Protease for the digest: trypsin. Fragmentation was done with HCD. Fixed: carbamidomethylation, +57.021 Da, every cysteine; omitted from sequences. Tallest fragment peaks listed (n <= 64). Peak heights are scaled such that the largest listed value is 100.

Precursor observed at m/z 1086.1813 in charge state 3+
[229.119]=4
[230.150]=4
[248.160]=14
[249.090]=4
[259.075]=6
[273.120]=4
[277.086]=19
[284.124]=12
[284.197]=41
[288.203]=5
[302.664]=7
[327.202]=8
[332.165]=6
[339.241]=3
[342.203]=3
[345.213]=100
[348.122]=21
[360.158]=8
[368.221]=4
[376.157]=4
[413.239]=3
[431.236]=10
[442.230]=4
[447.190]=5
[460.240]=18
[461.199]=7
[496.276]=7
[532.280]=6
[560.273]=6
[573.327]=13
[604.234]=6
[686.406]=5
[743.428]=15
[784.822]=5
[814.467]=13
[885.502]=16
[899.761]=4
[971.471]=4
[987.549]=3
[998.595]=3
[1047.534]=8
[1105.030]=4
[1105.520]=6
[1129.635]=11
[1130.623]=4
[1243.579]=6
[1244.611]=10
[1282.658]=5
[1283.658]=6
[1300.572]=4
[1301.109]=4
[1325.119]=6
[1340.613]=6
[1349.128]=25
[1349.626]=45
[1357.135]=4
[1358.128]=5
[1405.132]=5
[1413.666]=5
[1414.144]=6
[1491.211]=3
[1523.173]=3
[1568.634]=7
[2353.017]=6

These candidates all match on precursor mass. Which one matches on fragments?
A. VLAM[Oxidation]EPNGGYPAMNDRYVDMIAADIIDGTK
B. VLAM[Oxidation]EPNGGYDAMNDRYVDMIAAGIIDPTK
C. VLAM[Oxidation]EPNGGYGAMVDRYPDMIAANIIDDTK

Best fit: B

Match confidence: secure, 99%
Identified fragments:
345.213  y3
1349.626  y25 2+ isotope
284.197  b3
1349.128  y25 2+
348.122  internal AM[Oxidation]E
277.086  internal M[Oxidation]E
460.240  y4
885.502  y9
743.428  y7
248.160  y2
814.467  y8
573.327  y5
1129.635  y11
431.236  b4
327.202  y3-H2O
360.158  internal DMI
1047.534  y19 2+
496.276  b5-CH4SO
560.273  b5
1340.613  y25-NH3 2+
332.165  internal LAM[Oxidation]
604.234  internal PNGGYD
259.075  internal M[Oxidation]E-H2O
1243.579  y23 2+
532.280  a5
1405.132  y26-NH3 2+
686.406  y6
1413.666  y26 2+
249.090  internal M[Oxidation]E-CO
230.150  y2-H2O
1105.030  y20 2+
229.119  internal ID
442.230  y4-H2O
998.595  y10
342.203  internal IID